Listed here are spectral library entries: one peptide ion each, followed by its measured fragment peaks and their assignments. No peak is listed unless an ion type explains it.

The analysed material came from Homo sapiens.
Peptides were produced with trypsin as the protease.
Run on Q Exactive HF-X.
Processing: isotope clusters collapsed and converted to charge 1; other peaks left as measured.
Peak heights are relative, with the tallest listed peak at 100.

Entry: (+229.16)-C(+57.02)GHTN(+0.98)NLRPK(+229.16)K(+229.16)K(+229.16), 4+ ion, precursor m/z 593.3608
110.071 5 "Imm-H"
112.087 2 "Imm-R-NH3"
230.171 27 "tag ion"
376.276 2 "y1"
390.202 3 "b1"
447.224 2 "b2"
556.288 5 "a3"
566.269 2 "b3-H2O"
584.283 2 "b3"
800.358 14 "b5"
1187.848 8 "y4"
1457.035 2 "y6"
1554.049 9 "y7-NH3"
1571.077 45 "y7"
1686.104 8 "y8"
1924.208 2 "y10"
1981.235 7 "y11"
2370.428 100 "p"
Est. probability: 0.98

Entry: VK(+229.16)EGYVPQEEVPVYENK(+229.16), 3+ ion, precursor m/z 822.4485
101.071 5 "Imm-Q"
102.055 6 "Imm-E"
136.076 20 "Imm-Y"
230.171 100 "tag ion"
355.162 35 "int(PQE)"
376.277 20 "y1"
387.152 5 "int(QEE)"
457.335 8 "b2"
473.293 5 "y2-NH3"
484.206 35 "int(PQEE)"
490.320 26 "y2"
583.274 8 "int(PQEEV)"
586.379 7 "b3"
619.364 20 "y3"
643.400 10 "b4"
778.469 33 "a5"
782.428 39 "y4"
806.464 61 "b5"
877.538 28 "a6"
881.498 8 "y5"
905.533 64 "b6"
978.550 89 "y6"
Est. probability: 0.99

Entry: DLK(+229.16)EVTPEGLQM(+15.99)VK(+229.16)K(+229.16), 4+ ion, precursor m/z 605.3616
101.071 5 "Imm-Q"
102.055 24 "Imm-E"
201.124 62 "a2"
229.119 12 "b2"
230.171 100 "tag ion"
284.125 17 "int(PEG)"
376.276 27 "y1"
558.384 10 "a3"
586.378 52 "b3"
600.393 7 "int(LK(+229.16)E)"
687.426 21 "a4"
715.420 52 "b4"
733.535 16 "y2"
786.494 9 "a5"
814.491 11 "b5"
832.604 13 "y3"
915.537 11 "b6"
915.641 18 "y4-CH4SO"
979.640 6 "y4"
1043.700 23 "y5-CH4SO"
1107.698 9 "y5"
1156.783 6 "y6-CH4SO"
1213.806 43 "y7-CH4SO"
1277.803 20 "y7"
1342.849 22 "y8-CH4SO"
1406.848 8 "y8"
1439.902 76 "y9-CH4SO"
1503.900 32 "y9"
1540.951 20 "y10-CH4SO"
1604.950 7 "y10"
Est. probability: 0.99

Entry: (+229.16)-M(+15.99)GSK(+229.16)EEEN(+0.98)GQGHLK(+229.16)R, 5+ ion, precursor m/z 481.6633
102.055 44 "Imm-E"
110.071 13 "Imm-H"
112.087 6 "Imm-R-NH3"
158.093 9 "y1-NH3"
175.119 39 "y1"
230.171 88 "tag ion"
370.230 5 "b2-CH4SO"
377.207 7 "b1"
434.227 6 "b2"
484.305 5 "y6^2+"
503.250 15 "b3-H2O"
532.378 16 "y2"
561.816 5 "y8-NH3^2+"
645.463 14 "y3"
782.522 12 "y4"
814.520 46 "b4-CH4SO"
839.544 46 "y5"
850.524 20 "a4"
878.519 62 "b4"
943.563 38 "b5-CH4SO"
950.576 18 "y6-NH3"
979.566 11 "a5"
1007.556 33 "b5"
1024.625 100 "y7"
1072.606 23 "b6-CH4SO"
1108.610 11 "a6"
1136.605 12 "b6"
1139.652 66 "y8"
1201.649 8 "b7-CH4SO"
1250.684 10 "y9-H2O"
1265.649 6 "b7"
1268.694 16 "y9"
Est. probability: 0.99